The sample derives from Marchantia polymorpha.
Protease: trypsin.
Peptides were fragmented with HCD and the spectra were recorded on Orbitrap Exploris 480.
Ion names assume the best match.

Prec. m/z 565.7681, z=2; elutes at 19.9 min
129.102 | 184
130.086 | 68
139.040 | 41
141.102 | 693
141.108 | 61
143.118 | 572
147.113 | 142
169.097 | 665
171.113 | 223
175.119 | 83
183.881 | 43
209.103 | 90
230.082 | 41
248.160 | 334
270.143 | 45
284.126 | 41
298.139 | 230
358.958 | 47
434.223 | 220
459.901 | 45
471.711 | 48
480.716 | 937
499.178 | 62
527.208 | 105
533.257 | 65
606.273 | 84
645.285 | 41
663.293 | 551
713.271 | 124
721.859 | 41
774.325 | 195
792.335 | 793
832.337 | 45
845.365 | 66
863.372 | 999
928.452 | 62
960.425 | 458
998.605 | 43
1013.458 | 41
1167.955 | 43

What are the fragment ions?
y1 +K 147.113, y2 +T 248.160, y4 +GE 434.223, y6 +GD 606.273, y7 +G 663.293, y8 +E 792.335, y9 +A 863.372, y10 +P 960.425, y10++ 480.716, b2 +AV 171.113, y1-H2O 129.102, y1-NH3 130.086, y7-H2O 645.285, y8-H2O 774.325, y9-H2O 845.365, y10-H2O++ 471.711, a2 143.118, internal-PA-CO 141.102, internal-PA 169.097, internal-PAE 298.139, internal-PAEGGD 527.208

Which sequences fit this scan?
1. AVPAEGGDGETK (0.99)